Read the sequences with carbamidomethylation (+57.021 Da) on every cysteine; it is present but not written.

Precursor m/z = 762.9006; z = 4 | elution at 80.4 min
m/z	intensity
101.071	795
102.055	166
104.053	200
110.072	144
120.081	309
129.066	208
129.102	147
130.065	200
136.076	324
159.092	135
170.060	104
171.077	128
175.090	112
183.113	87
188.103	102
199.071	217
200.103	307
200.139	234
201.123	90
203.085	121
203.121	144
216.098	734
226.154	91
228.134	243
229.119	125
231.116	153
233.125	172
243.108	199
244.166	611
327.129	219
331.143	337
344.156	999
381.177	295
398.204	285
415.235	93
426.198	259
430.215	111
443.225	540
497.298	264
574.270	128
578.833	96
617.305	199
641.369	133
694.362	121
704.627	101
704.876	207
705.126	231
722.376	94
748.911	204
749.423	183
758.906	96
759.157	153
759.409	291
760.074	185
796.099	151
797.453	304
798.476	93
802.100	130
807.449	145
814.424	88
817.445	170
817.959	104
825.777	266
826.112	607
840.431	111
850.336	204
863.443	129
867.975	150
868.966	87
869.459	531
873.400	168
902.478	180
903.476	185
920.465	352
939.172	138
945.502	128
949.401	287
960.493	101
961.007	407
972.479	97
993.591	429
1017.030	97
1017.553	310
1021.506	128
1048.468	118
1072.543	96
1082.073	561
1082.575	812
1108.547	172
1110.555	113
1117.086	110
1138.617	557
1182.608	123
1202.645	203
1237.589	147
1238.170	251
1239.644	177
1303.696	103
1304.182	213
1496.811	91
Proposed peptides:
1) TNQVMAQIELWTHPDKYPVGVHFLPK - 99%
Mods: none; Chemical formula: C142H214N36O37S; Theoretical neutral mass: 3047.5691 Da; Precursor mass error: +1.4 ppm; Bond coverage: 16 of 25; Protein's organism: Homo sapiens; Measured neutral mass: 3047.573 Da; Residues whose order the peaks leave open: T1-N2, P14-K16, P18-V21, H22-L24, P25-K26
Peak assignments: [(101.07, "immonium Q"), (102.06, "immonium E"), (104.05, "immonium M"), (110.07, "immonium H"), (120.08, "immonium F"), (129.10, "y1-H2O"), (136.08, "immonium Y"), (159.09, "immonium W"), (175.09, "internal-MA-CO"), (188.10, "a2"), (199.07, "b2-NH3"), (200.10, "internal-AQ"), (200.14, "internal-QV-CO"), (203.09, "internal-MA"), (203.12, "internal-VM-CO"), (216.10, "b2"), (226.15, "y2-H2O"), (228.13, "internal-QV"), (231.12, "internal-VM"), (243.11, "internal-NQ"), (244.17, "y2"), (327.13, "b3-NH3"), (331.14, "internal-MAQ"), (344.16, "b3"), (426.20, "b4-NH3"), (430.22, "internal-QVMA"), (443.23, "b4"), (497.30, "y9^2"), (574.27, "b5"), (578.83, "y10^2"), (641.37, "y5"), (748.91, "y13^2"), (759.41, "y19^3"), (802.10, "y20^3"), (817.45, "y14^2"), (825.78, "y21^3"), (826.11, "y21^3 13C"), (867.98, "y15^2"), (869.46, "y22^3"), (902.48, "y23^3"), (961.01, "y16^2"), (993.59, "y9"), (1017.55, "y17^2"), (1082.07, "y18^2"), (1082.58, "y18^2 13C"), (1110.56, "b10-H2O"), (1138.62, "y19^2"), (1202.65, "y20^2"), (1238.17, "y21^2"), (1303.70, "y22^2"), (1496.81, "y13")]

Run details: This one is from Homo sapiens. Conditions of this sample: strain: Jurkat; extract: K-GG peptide immunoprecipitation; method: SILAC triple labelling (light/medium/heavy), basic reversed-phase fractionation; fraction: basic reversed-phase fraction 1. Fragmentation method: HCD.